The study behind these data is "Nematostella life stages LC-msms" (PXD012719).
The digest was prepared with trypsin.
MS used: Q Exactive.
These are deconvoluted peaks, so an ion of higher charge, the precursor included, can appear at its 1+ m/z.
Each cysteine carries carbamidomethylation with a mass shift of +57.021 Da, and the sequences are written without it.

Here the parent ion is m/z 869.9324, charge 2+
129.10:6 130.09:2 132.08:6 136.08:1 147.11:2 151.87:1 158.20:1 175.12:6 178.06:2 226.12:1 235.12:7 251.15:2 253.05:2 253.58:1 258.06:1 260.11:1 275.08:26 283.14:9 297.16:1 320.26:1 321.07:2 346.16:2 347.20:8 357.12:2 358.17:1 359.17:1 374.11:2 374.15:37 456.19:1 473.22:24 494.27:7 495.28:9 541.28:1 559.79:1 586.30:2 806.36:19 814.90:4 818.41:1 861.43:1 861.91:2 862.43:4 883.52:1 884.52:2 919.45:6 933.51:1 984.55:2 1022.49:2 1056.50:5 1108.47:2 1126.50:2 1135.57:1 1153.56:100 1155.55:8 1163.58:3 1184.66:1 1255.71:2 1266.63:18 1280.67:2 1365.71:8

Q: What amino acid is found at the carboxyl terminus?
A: R (arginine).

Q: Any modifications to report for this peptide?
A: No.

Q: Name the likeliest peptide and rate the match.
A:
1) NCVVLPHIGSAEDATR: very strong, 99%

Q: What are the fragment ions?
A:
175.12	y1+
347.20	y3+
806.36	y8+
919.45	y9+
1056.50	y10+
1153.56	y11+
1266.63	y12+
1365.71	y13+
275.08	b2+
374.15	b3+
473.22	b4+
586.30	b5+
258.06	b2-NH3+
357.12	b3-NH3+
456.19	b4-NH3+
346.16	a3+
235.12	internal PH
251.15	internal HI
260.11	internal CV
359.17	internal CVV

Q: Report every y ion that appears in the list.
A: y1, y3, y8, y9, y10, y11, y12 and y13.